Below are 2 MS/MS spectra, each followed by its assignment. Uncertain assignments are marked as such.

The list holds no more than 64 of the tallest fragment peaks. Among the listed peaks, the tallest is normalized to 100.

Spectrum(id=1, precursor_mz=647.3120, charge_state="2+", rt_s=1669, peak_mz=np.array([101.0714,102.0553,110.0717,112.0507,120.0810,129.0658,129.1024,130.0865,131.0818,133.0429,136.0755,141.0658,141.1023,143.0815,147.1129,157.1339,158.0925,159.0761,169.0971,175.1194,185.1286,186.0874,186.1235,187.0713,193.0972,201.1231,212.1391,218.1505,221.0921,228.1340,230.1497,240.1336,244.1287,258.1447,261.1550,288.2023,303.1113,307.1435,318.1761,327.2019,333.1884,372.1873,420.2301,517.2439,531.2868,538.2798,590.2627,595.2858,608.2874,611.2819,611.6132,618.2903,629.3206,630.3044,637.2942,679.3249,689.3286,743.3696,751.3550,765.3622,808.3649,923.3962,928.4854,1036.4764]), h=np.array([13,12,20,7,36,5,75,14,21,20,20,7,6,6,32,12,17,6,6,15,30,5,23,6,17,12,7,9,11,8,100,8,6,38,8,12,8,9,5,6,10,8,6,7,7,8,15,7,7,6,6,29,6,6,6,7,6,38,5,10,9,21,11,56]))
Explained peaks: y1 = 147.1129, y2 = 218.1505, y6 = 608.2874, y7 = 679.3249, y8 = 808.3649, y9 = 923.3962, y10 = 1036.4764, b1 = 159.0761, b2 = 258.1447, y1-H2O = 129.1024, y1-NH3 = 130.0865, y2-NH3 = 201.1231, b2-H2O = 240.1336, a1 = 131.0818, a2 = 230.1497, imm E = 102.0553
Possible identities:
  [Carbamidomethyl]-TVIDEASSTDAK (confidence 75%)

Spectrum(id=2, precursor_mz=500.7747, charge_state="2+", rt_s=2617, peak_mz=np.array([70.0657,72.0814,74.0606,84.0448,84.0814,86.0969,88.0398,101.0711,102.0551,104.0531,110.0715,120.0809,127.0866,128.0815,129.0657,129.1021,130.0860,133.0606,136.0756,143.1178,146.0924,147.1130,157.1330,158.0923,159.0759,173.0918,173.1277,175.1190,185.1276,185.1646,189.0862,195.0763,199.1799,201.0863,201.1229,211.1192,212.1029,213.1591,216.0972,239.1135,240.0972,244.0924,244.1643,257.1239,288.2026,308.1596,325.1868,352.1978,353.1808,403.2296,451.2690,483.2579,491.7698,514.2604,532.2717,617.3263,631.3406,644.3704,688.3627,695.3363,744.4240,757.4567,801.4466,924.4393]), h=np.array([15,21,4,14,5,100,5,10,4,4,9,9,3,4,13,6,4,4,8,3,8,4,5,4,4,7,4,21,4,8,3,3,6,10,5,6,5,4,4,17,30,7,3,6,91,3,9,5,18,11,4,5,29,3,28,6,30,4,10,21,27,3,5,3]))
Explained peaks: y1 = 175.1190, y2 = 288.2026, y3 = 403.2296, y4 = 532.2717, y5 = 631.3406, y6 = 744.4240, b2 = 257.1239, y1-NH3 = 158.0923, y4-H2O = 514.2604, b2-H2O = 239.1135, b2-NH3 = 240.0972, b3-H2O = 352.1978, b3-NH3 = 353.1808, b4-H2O = 451.2690, b6-H2O = 695.3363, a1 = 101.0711, parent-H2O++ = 491.7698, internal LV-CO = 185.1646, internal LV = 213.1591, imm V = 72.0814, imm E-H2O = 84.0448, imm L/I = 86.0969, imm D = 88.0398, imm E = 102.0551
Possible identities:
  QQLVEDLR (confidence 99%)

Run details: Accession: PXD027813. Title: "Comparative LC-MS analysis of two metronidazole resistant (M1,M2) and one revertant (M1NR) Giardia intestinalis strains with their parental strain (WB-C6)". organism=Giardia lamblia ATCC 50803. Trophozoites grown to 80% confluence in TYI-S-33, PBS-washed pellets lysed in octyl glucopyranoside/6 M urea, reduced, alkylated, on-filter trypsin digest; label-free 150 min C18 reversed-phase gradient on Q Exactive Plus Orbitrap. Recorded for this sample: material: trophozoite cells; medium: TYI-S-33; strain: WB-C6; genotype: parental, metronidazole sensitive. The protease used was trypsin. The mass spectrometer used was Q Exactive Plus, with HCD as the fragmentation method.